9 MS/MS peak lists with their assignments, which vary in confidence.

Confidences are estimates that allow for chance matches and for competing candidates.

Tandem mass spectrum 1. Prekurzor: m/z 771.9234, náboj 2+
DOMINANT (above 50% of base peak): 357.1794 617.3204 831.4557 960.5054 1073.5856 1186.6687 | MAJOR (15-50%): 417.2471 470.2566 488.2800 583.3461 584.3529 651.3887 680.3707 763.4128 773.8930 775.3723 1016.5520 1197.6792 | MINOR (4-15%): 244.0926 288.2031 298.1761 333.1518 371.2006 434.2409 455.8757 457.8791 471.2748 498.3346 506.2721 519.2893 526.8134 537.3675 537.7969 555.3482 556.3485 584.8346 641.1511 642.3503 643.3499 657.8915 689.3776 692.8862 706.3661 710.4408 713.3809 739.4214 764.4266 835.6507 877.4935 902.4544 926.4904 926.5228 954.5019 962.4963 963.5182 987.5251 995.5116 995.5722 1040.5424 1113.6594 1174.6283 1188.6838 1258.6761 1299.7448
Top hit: DQILLEK[hydroxyisobutyryl]EAELR (0.90)
Modifications: hydroxyisobutyrylation on K7
Bond coverage: 9 of 11
Matched peaks: y2 (288.20); y3 (417.25); y4 (488.28); y5 (617.32); y6 (831.46); y7 (960.51); y8 (1073.59); y9 (1186.67); y10 (1299.74); b2 (244.09); b3 (357.18); b4 (470.26); b5 (583.35); b7 (926.52); y9-18^2 (584.83); b8-18^2 (519.29); a5 (555.35); p-17^2 (763.41)

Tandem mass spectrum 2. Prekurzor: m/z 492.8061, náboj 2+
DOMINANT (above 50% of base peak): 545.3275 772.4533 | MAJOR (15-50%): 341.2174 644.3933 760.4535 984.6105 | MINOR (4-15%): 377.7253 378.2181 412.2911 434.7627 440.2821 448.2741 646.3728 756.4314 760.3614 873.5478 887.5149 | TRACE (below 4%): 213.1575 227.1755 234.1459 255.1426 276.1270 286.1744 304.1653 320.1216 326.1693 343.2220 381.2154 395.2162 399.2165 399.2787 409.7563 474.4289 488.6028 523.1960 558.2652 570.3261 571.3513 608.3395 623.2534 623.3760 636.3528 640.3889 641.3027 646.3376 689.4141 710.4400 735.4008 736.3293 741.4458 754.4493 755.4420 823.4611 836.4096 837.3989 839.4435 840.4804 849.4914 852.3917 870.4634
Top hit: VIQVPSK[hydroxyisobutyryl]K (0.70); VIQVPSKK[hydroxyisobutyryl] (0.20)
Too few site-determining ions to place the modification firmly.
Matched peaks for the first candidate: y3 (448.27); y4 (545.33); y5 (644.39); y6 (772.45); b2 (213.16); b3 (341.22); b4 (440.28); y6-18 (754.45); y6-18^2 (377.73); y6-17^2 (378.22); y7-17^2 (434.76); a4 (412.29)

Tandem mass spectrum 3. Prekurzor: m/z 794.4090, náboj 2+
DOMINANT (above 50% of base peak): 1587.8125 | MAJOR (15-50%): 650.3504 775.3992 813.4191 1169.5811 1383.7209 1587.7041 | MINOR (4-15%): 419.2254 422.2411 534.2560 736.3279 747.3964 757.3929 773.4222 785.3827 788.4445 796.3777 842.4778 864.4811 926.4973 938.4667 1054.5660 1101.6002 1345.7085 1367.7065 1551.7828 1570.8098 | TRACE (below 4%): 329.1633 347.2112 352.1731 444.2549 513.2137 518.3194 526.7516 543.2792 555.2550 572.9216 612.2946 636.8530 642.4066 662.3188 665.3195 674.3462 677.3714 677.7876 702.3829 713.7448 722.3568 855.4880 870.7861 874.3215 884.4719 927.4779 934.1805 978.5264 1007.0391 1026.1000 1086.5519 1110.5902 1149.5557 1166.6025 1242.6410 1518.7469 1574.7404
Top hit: GFK[hydroxyisobutyryl]DQIYDIFQK (0.90)
Modifications: hydroxyisobutyrylation on K3
Bond coverage: 7 of 11
Matched peaks: y3 (422.24); y5 (650.35); y6 (813.42); y7 (926.50); y8 (1054.57); y9 (1169.58); y10 (1383.72); b3 (419.23); b4 (534.26); b5 (662.32); b6 (775.40); b7 (938.47); y6-17 (796.38); b6-18 (757.39); b9-17 (1149.56); p (1587.81)

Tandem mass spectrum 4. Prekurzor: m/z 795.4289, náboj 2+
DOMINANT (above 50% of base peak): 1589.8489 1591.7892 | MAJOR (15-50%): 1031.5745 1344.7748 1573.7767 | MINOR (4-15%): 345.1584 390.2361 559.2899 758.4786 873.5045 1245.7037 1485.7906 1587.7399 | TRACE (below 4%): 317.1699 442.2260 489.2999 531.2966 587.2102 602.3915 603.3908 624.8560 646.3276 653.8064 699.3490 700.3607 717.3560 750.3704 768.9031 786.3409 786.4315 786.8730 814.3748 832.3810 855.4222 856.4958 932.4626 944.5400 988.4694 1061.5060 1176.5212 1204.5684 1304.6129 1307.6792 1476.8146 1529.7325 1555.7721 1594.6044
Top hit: NMVK[hydroxyisobutyryl]SADGVIVSGVK (0.90)
Modifications: hydroxyisobutyrylation on K4
Bond coverage: 9 of 14
Matched peaks: y4 (390.24); y5 (489.30); y6 (602.39); y8 (758.48); y9 (873.50); y10 (944.54); y11 (1031.57); y12 (1245.70); y13 (1344.77); b3 (345.16); b4 (559.29); b5 (646.33); b6 (717.36); b7 (832.38); b9 (988.47); b6-18 (699.35); b7-18 (814.37); a3 (317.17); a4 (531.30); p-18^2 (786.43); p (1589.85)

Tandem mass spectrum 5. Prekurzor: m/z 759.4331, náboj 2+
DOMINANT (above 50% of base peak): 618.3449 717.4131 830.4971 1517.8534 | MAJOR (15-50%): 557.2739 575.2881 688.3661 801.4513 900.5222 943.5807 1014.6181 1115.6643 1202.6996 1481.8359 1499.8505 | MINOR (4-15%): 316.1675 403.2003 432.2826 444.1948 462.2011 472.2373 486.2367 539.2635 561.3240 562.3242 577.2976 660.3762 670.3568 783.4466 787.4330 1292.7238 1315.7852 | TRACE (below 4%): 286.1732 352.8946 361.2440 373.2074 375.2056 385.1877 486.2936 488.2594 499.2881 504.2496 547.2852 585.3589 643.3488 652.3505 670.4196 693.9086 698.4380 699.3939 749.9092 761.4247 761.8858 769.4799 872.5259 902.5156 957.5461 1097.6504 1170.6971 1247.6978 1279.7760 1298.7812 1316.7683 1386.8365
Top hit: MALSTAILVGEAK[hydroxyisobutyryl]K (0.90)
Modifications: hydroxyisobutyrylation on K13
Bond coverage: 12 of 13
Matched peaks: y2 (361.24); y3 (432.28); y4 (561.32); y5 (618.34); y6 (717.41); y7 (830.50); y8 (943.58); y9 (1014.62); y10 (1115.66); y11 (1202.70); y12 (1315.79); y13^2 (693.91); b3 (316.17); b4 (403.20); b5 (504.25); b6 (575.29); b7 (688.37); b8 (801.45); b9 (900.52); b10 (957.55); y10-18 (1097.65); b4-18 (385.19); b5-18 (486.24); b6-18 (557.27); b7-18 (670.36); b8-18 (783.45); a4 (375.21); a7 (660.38); a9 (872.53); p (1517.85); internal AK[hydroxyisobutyryl] (286.17); internal ALST (373.21); internal GEAK[hydroxyisobutyryl] (472.24)

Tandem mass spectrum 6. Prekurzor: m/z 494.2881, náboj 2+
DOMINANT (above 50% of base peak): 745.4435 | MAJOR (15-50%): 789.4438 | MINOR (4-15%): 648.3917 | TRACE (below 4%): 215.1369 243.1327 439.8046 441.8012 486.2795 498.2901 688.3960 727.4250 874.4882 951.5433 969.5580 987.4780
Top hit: LEPSK[Lactyl]ITK (0.35)
Matched peaks: y5 (648.39); y6 (745.44); y7 (874.49); b2 (243.13); y6-18 (727.43); a2 (215.14); internal PSK[Lactyl]I (498.29)

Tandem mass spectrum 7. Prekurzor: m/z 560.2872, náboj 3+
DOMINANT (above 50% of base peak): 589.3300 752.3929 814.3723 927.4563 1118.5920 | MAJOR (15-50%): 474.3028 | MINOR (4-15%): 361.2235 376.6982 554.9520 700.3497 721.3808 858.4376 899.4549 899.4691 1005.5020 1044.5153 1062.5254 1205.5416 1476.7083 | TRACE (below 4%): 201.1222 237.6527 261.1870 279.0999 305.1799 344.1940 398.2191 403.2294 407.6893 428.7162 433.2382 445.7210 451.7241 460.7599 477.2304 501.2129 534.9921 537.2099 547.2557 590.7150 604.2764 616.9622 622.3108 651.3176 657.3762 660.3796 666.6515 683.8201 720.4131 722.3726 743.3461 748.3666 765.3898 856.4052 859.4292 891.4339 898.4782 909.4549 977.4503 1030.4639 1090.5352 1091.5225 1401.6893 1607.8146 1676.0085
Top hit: ALEHFTDLYDIK[Carboxymethyl]R (0.75)
Matched peaks: y2 (361.22); y3 (474.30); y3^2 (237.65); y4 (589.33); y5 (752.39); y5^2 (376.70); y6^2 (433.24); y12 (1607.81); b7 (814.37); b7^2 (407.69); b8 (927.46); b9 (1090.54); b10 (1205.54); y2-17 (344.19); y11-18 (1476.71); b8-18 (909.45); a8 (899.45); a9 (1062.53); internal YD (279.10); internal FTDL (477.23)

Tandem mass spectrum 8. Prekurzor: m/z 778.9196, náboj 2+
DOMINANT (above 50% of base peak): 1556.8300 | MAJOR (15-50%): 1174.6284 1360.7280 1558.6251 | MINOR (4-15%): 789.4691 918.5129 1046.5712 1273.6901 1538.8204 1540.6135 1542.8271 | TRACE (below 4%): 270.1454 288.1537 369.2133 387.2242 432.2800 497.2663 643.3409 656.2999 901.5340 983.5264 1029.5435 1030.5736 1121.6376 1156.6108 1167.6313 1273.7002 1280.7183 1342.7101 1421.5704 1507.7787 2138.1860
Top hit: EFLHELK[hydroxyisobutyryl]AENIK (0.25); EFLHELKAENIK[hydroxyisobutyryl] (0.15)
Too few site-determining ions to place the modification firmly.
Matched peaks for the first candidate: y7 (901.53); y8 (1030.57); y9 (1167.63); y10 (1280.72); b5 (656.30); b7 (983.53); p (1556.83)

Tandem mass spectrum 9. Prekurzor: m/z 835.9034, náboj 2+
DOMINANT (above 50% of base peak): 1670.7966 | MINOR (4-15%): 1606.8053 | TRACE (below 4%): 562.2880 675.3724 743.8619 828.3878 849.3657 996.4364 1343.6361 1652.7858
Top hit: SPK[hydroxyisobutyryl]YIFHNFM[Oxidation]ER (0.35)
Matched peaks: y6 (849.37); y7 (996.44); y10^2 (743.86); b4 (562.29); b5 (675.37); p (1670.80)

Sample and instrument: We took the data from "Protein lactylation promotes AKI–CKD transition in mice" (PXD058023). The sample was taken from Mus musculus. The peptides come from proteins digested with trypsin. Acquisition instrument: timsTOF Pro. The peak lists were processed by MaxQuant, which moves fragments of known charge to their 1+ m/z.